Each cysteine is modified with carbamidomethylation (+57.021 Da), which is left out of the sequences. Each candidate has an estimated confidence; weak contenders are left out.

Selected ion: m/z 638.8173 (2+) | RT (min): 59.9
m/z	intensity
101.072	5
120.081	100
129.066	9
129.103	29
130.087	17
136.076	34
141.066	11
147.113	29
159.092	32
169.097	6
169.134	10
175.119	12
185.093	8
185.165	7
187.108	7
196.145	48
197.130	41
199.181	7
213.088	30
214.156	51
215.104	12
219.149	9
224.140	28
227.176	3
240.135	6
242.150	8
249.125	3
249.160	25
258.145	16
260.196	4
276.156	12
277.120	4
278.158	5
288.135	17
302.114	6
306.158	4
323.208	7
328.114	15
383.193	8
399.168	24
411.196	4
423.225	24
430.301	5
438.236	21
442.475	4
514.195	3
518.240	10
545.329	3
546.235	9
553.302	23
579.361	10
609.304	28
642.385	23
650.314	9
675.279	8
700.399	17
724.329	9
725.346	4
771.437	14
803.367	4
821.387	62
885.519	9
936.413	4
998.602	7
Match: QLVDPDWFEK
Confidence: almost certain, 99%
Mods: none
Molecular formula: C60H85N13O18
Theoretical neutral mass: 1275.6136 Da
Precursor mass error: +5.1 ppm
Matched intensity: 65%
Backbone bonds with an ion: 8 of 9
Source protein: Lon protease (lon, A0A0B7GSF2)
Neutral mass: 1275.620 Da
Peak labels:
a1	101.072
imm. F	120.081
y1-H2O	129.103
y1-NH3	130.087
y1	147.113
imm. W	159.092
int DP-CO	185.093
int VD-CO	187.108
int DP	213.088
a2	214.156
int VD	215.104
b2-H2O	224.140
b2	242.150
int FE-CO	249.125
y2-H2O	258.145
y2	276.156
int FE	277.120
int DW	302.114
b3-H2O	323.208
int DPD	328.114
int PDW	399.168
y6++	411.196
y3	423.225
b4-H2O	438.236
int DPDW	514.195
y8++	518.240
int PDWF	546.235
b5	553.302
y4	609.304
b6-H2O	650.314
int PDWFE	675.279
y5	724.329
y6-H2O	803.367
y6	821.387
y7	936.413

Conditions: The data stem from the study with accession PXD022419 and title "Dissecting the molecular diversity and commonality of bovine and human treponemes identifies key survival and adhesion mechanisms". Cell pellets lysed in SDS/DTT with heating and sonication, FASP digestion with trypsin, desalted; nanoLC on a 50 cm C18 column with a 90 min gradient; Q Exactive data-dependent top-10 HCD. The sample: material: cell pellet. The protease used was trypsin. Data acquired on Q Exactive.